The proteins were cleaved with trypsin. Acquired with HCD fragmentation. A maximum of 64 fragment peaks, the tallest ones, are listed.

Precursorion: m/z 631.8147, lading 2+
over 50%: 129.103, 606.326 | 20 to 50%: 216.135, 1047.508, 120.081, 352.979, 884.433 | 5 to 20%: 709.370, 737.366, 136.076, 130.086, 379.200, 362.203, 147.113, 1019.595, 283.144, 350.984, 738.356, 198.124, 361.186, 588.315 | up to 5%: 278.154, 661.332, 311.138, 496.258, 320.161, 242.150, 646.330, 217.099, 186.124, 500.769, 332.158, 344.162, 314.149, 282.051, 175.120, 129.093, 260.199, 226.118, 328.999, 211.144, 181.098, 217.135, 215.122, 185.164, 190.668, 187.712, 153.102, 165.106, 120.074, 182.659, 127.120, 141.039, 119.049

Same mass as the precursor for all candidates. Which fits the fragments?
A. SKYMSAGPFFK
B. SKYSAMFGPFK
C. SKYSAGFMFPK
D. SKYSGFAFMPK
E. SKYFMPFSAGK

Choice E, SKYFMPFSAGK.

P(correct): 99%
Ion assignments:
Imm-F: 120.081
y1-H2O: 129.103
y1-NH3: 130.086
Imm-Y: 136.076
y1: 147.113
y2-H2O: 186.124
b2-H2O: 198.124
b2: 216.135
int YF-CO: 283.144
int YF: 311.138
b3-H2O: 361.186
y4: 362.203
b3: 379.200
y6-H2O: 588.315
y6: 606.326
y7: 737.366
y8: 884.433
y9: 1047.508